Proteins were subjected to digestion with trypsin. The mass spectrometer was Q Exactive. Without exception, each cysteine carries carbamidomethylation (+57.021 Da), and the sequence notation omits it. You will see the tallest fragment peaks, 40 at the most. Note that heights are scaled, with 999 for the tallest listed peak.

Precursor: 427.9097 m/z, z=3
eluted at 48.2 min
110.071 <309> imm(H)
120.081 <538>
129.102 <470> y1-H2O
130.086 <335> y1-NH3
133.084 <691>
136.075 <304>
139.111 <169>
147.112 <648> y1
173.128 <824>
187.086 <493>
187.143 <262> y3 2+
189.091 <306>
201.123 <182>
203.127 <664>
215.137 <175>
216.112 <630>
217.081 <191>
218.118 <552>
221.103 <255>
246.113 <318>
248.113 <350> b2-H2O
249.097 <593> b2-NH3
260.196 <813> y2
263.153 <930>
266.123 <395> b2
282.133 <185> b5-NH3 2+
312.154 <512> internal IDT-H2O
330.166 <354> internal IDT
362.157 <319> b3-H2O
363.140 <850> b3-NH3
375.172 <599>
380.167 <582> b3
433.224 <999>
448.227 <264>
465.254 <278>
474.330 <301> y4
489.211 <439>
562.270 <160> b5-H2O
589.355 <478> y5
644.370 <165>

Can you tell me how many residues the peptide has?
A total of 11 residues.

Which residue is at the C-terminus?
Lysine, i.e. K.

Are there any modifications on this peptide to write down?
The answer is no.

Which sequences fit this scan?
QHNISIDTILK
Probability correct: 0.99

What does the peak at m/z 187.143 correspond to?
The peak at m/z 187.143 is y3 2+: the last 3 residues (ILK), charge 2+.